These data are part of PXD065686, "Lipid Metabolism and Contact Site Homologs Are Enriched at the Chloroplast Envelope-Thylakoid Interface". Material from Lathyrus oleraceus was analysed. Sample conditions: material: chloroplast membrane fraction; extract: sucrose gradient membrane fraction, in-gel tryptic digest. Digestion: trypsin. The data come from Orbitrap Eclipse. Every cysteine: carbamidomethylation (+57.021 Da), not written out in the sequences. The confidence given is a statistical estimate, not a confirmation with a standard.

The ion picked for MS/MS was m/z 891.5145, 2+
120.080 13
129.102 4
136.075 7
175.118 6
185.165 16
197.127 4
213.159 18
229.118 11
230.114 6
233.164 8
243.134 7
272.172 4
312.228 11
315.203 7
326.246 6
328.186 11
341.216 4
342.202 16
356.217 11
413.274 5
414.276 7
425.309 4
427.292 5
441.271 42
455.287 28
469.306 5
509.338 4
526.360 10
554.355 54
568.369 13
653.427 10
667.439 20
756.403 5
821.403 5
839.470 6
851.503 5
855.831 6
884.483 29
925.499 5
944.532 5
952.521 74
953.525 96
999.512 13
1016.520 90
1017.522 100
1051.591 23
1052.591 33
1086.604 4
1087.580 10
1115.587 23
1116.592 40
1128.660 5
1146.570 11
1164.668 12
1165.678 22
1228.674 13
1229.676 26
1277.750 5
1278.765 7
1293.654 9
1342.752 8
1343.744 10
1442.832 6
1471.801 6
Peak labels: 175.118 = y1 | 1016.520 = y9 | 1115.587 = y10 | 1228.674 = y11 | 213.159 = b2 | 312.228 = b3 | 441.271 = b4 | 554.355 = b5 | 667.439 = b6 | 756.403 = y7-CH4SO | 952.521 = y9-CH4SO | 1051.591 = y10-CH4SO | 1164.668 = y11-CH4SO | 1277.750 = y12-CH4SO | 185.165 = a2 | 413.274 = a4 | 526.360 = a5 | 326.246 = internal LIV | 328.186 = internal VVE | 342.202 = internal VEL | 356.217 = internal ELI | 455.287 = internal VELI | 1017.522 = y9 M+1 | 1278.765 = y12-CH4SO M+1
Candidates:
1) IVVELIVPVAIEQGM[+15.9949]R | probable
PTMs: oxidation on M15 | Monoisotopic mass: 1781.0121 Da | Precursor error: +1.3 ppm | Matched intensity: 56% | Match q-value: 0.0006 | Neutral mass: 1781.014 Da | Residues the ladder does not order: I1-V2, P8-M15